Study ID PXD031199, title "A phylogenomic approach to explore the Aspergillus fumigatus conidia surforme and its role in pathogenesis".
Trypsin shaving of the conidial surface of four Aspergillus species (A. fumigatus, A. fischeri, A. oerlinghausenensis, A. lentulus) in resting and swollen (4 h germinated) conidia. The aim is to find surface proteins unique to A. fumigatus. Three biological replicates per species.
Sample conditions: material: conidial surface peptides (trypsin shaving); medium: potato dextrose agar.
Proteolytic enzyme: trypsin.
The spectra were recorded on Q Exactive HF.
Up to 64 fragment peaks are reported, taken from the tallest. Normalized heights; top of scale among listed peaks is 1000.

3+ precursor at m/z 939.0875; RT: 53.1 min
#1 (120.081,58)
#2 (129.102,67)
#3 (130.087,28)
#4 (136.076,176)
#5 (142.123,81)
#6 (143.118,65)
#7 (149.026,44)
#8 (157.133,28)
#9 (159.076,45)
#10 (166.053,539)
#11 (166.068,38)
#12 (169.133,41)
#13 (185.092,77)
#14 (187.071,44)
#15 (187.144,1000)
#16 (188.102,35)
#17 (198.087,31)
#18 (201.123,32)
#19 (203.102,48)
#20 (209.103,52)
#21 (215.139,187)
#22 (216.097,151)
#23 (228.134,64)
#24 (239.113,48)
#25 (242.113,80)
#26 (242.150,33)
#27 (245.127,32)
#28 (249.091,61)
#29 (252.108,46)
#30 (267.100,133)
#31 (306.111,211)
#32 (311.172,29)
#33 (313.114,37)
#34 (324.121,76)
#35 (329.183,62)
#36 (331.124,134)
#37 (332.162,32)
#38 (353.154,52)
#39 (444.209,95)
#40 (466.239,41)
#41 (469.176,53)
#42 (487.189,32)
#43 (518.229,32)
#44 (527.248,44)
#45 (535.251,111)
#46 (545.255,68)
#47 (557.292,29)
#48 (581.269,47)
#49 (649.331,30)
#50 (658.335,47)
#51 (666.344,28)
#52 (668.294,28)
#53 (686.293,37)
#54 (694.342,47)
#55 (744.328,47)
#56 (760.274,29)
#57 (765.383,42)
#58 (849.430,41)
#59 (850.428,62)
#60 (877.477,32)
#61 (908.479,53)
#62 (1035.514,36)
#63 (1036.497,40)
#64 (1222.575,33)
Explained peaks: 166.053 = y1, 267.100 = y2, 324.121 = y3, 487.189 = y4, 215.139 = b2, 329.183 = b3, 545.255 = b5, 658.335 = b6, 908.479 = b8, 203.102 = y2-CH4SO, 249.091 = y2-H2O, 306.111 = y3-H2O, 469.176 = y4-H2O, 311.172 = b3-H2O, 527.248 = b5-H2O, 187.144 = a2, 159.076 = int(GT), 187.071 = int(GE), 188.102 = int(NT-CO), 198.087 = int(NT-H2O), 209.103 = int(HA), 216.097 = int(NT), 228.134 = int(IN), 239.113 = int(TH), 252.108 = int(HN), 313.114 = int(NTD-H2O), 331.124 = int(NTD), 353.154 = int(THN), 444.209 = int(INTD), 466.239 = int(THNL), 136.076 = imm(Y)
Sequence: TINTDIIHAGEGYAEYDTHNLYGTM[Oxidation]
Reliability: high, 90%
Modifications: oxidation on M25
Molecular formula: C122H179N31O44S
Calculated mass: 2814.2443 Da
Precursor mass error: -1.3 ppm
Precursor neutral mass: 2814.241 Da
Cleavage: one end was not made by the enzyme
Residues the ladder does not order: T1-I2, T4-D5, I7-H8, A9-L21